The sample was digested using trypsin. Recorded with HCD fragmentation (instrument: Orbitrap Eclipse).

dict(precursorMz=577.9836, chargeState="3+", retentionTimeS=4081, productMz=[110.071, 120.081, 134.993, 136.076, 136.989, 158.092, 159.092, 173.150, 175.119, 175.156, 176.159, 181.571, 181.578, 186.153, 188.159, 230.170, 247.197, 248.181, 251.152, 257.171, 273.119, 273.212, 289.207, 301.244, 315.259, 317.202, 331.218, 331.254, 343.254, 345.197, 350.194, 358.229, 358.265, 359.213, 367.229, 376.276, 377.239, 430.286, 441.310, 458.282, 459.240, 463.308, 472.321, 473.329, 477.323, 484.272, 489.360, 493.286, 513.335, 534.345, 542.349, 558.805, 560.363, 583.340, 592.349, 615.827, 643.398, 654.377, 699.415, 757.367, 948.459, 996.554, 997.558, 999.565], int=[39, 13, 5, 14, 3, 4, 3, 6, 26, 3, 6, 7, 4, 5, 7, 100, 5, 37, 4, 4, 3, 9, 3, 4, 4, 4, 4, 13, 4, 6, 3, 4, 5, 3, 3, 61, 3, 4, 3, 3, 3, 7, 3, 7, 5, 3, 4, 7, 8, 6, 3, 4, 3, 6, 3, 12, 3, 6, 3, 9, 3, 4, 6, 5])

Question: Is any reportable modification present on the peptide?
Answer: Yes. Modification list: a TMT 6/10/11-plex tag on the N-terminus.

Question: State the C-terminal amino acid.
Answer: Arginine (R)

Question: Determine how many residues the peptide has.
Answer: 13 amino acid residues.

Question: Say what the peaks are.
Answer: 175.12 -> y1, 948.46 -> y8, 345.20 -> b1, 251.15 -> b2++, 493.29 -> b7++, 558.81 -> b8++, 615.83 -> b9++, 158.09 -> y1-NH3, 273.12 -> y2-NH3, 484.27 -> b2-NH3, 583.34 -> b3-NH3, 654.38 -> b4-NH3, 317.20 -> a1, 230.17 -> cleaved tag

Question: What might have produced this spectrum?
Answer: (tmt)-DRVALSNMNVIDR
Certainty: 99%

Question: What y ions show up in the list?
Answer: y1 and y8.